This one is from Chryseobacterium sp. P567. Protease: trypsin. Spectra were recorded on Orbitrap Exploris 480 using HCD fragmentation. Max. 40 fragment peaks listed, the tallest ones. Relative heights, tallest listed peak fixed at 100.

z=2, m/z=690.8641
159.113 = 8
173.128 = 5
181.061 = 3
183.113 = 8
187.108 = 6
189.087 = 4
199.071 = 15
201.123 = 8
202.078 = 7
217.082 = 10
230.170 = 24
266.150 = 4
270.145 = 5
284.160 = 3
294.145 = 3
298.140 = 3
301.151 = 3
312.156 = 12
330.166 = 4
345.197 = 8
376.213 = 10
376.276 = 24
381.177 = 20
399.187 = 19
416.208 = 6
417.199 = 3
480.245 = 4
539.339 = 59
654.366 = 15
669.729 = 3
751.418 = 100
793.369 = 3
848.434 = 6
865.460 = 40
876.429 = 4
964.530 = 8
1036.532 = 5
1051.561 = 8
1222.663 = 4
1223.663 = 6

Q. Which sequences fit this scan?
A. ESLSVNPDYK[TMT6plex] (99%)

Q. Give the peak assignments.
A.
ion	m/z
int SV-CO	159.113
int SL-CO	173.128
int SL-H2O	183.113
int SV	187.108
a2	189.087
b2-H2O	199.071
int SL	201.123
b2	217.082
intact tag	230.170
int SVN	301.151
b3-H2O	312.156
b3	330.166
y1	376.276
b4-H2O	399.187
b4	417.199
y2	539.339
y3	654.366
y4	751.418
y5-NH3	848.434
y5	865.460
y6	964.530
y7	1051.561

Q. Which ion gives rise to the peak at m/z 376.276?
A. The peak at m/z 376.276 belongs to y1, i.e. the last residue (K), charge 1+.

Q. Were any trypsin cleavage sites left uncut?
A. No missed sites.

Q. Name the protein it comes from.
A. Biopolymer transporter ExbD (EG352_12700, A0A1Z3W579, Chryseobacterium indologenes), residues 152 to 161; the same sequence is also encoded elsewhere (other genes: 1).

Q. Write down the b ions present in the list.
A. b2, b3 and b4.